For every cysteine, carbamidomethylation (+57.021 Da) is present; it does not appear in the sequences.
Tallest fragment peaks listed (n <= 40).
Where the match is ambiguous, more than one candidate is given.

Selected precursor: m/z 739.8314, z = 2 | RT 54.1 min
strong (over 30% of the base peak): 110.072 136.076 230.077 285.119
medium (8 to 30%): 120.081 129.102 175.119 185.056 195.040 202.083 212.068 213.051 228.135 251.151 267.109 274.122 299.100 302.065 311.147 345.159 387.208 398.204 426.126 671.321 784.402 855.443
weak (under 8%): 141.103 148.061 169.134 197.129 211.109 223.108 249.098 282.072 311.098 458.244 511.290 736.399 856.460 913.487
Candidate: DNSGSYALCLLHE (confident, 99%)
PTMs: only the fixed ones
Formula: C62H95N17O23S
Monoisotopic mass: 1477.6507 Da
Precursor mass error: -1.7 ppm
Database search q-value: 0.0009
Protein: Tyrosine-protein kinase SYK (Syk, P48025)
Protein positions: 197-209
Precursor neutral mass: 1477.648 Da
Cleavage: one end was not made by the enzyme
Marked peaks: 148.061 (y1+), 285.119 (y2+), 398.204 (y3+), 511.290 (y4+), 671.321 (y5+), 784.402 (y6+), 855.443 (y7+), 230.077 (b2+), 267.109 (y2-H2O+), 212.068 (b2-H2O+), 213.051 (b2-NH3+), 299.100 (b3-H2O+), 202.083 (a2+), 251.151 (int. LH), 274.122 (int. LC), 345.159 (int. ALC), 387.208 (int. LCL), 458.244 (int. ALCL), 110.072 (H immonium), 136.076 (Y immonium)

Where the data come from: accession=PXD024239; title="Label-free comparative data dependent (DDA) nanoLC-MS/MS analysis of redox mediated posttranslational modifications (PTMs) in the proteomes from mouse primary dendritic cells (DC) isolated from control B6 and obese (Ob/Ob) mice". The biological source of the sample is Mus musculus. The proteins underwent trypsin digestion. Spectra from Q Exactive HF.